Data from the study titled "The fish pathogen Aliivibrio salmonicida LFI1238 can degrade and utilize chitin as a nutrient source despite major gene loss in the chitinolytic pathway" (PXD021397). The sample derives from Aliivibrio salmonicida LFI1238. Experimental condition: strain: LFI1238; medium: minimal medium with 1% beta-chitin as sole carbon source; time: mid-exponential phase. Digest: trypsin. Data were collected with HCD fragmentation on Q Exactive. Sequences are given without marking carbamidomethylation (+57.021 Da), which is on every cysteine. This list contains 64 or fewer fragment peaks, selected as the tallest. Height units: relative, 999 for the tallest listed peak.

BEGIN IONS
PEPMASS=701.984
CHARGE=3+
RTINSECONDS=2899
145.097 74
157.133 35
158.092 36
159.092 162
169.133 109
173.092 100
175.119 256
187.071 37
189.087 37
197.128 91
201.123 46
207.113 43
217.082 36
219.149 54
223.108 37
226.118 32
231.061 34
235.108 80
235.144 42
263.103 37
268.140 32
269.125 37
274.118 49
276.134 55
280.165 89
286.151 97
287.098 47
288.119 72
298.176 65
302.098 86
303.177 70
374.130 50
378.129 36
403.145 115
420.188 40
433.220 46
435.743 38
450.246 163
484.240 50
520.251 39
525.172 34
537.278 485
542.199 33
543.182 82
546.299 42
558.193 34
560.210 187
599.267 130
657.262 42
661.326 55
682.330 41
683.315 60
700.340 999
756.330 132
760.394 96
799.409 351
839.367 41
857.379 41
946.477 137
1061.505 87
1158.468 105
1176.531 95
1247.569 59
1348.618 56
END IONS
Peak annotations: y1 (175.119), y2 (303.177), y3 (450.246), y4 (537.278), y5 (700.340), y6 (799.409), y7 (946.477), y8 (1061.505), y9 (1176.531), y10 (1247.569), y11 (1348.618), b2 (274.118), b5 (560.210), b6 (657.262), b7 (756.330), b8 (857.379), b11 (1158.468), y1-NH3 (158.092), y2-NH3 (286.151), y3-NH3 (433.220), y4-NH3 (520.251), y5-H2O (682.330), y5-NH3 (683.315), b5-H2O (542.199), b5-NH3 (543.182), b8-H2O (839.367), TA-CO internal (145.097), PV-CO internal (169.133), TA internal (173.092), AD internal (187.071), PV internal (197.128), VT internal (201.123), SF-CO internal (207.113), DD internal (231.061), SF internal (235.108), DF internal (263.103), FQ internal (276.134), PVT-H2O internal (280.165), NGD internal (287.098), TAD internal (288.119), PVT internal (298.176), ADD internal (302.098), SNGD internal (374.130), DDF internal (378.129), TADD internal (403.145), PVTAD internal (484.240), PVTADD internal (599.267), imm W (159.092)
First choice: WSNGDPVTADDFVYSFQR
Confidence in the match: 99%
Chemical formula: C95H130N24O31
Calculated mass: 2102.9334 Da
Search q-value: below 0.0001
Protein's organism: Aliivibrio salmonicida